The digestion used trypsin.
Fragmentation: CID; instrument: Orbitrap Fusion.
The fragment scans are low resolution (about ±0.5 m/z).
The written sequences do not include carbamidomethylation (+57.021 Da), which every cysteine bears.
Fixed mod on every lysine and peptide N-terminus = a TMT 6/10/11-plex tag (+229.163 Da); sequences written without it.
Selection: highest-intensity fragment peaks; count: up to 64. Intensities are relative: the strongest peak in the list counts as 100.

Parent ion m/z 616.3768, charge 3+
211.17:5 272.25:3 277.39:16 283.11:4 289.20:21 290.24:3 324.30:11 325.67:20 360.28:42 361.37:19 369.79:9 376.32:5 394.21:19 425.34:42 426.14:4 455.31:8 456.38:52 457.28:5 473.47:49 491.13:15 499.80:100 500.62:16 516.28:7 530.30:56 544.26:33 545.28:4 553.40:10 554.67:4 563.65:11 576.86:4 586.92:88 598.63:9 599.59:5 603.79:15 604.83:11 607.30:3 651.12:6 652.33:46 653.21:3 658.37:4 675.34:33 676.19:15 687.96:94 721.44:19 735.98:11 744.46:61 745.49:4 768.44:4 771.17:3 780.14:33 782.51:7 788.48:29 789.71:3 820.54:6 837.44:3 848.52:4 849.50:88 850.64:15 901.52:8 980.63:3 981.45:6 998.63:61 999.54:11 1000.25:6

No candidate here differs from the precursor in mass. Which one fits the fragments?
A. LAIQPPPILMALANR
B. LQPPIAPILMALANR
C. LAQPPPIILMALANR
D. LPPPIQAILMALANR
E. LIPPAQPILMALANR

E fits best.

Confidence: very strong
Fragment annotation:
y9^2 499.80
b11^2 687.96
b6 849.50
b9^2 586.92
b12^2 744.46
y9 998.63
b8^2 530.30
b2 456.38
y4 473.47
b10^2 652.33
y3 360.28
b13^2 780.14
y6 675.34
y5 544.26
y7 788.48
y2 289.20
b5 721.44
b3^2 277.39
y6+i 676.19
b6+i 850.64
y9+i 999.54
b3 553.40
y4-H2O 455.31
y8 901.52
b2+i 457.28
y6-NH3 658.37
y5+i 545.28
y2-NH3 272.25